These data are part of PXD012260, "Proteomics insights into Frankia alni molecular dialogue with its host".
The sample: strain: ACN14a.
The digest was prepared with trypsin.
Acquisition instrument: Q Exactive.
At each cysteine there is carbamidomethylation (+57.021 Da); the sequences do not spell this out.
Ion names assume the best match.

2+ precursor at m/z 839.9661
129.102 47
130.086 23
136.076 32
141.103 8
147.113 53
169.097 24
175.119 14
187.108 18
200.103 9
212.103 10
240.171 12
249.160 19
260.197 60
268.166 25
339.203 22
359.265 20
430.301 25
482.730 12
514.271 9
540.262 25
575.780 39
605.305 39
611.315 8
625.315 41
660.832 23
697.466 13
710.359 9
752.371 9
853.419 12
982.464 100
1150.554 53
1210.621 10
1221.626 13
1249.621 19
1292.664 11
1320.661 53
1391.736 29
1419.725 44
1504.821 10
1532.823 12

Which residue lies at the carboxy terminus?
That is lysine (K).

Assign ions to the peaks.
129.102 (y1-H2O), 130.086 (y1-NH3), 136.076 (Imm-Y), 141.103 (internal PA-CO), 147.113 (y1), 169.097 (internal PA), 260.197 (y2), 268.166 (internal PAV), 339.203 (internal PAVA), 359.265 (y3), 430.301 (y4), 482.730 (b8-H2O^2+), 540.262 (b9^2+), 575.780 (b10^2+), 605.305 (b5), 625.315 (b11^2+), 660.832 (b12^2+), 697.466 (y7), 752.371 (b6), 853.419 (b7), 982.464 (b8), 1150.554 (b10), 1221.626 (a11), 1249.621 (b11), 1292.664 (a12), 1320.661 (b12), 1391.736 (a13), 1419.725 (b13), 1504.821 (a14), 1532.823 (b14)

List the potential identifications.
{"RAVYDFTEPAVAVIK": "firm"}

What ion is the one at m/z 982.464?
The ion observed at m/z 982.464 is b8. It represents the first 8 residues (RAVYDFTE), charge 1+.

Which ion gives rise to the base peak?
The m/z 982.464 peak is b8, meaning the first 8 residues (RAVYDFTE), charge 1+.

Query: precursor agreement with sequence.
Expected m/z 839.9618; deviation +5.1 ppm.

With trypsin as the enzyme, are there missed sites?
Yes, 1; the enzyme did not cut after R1.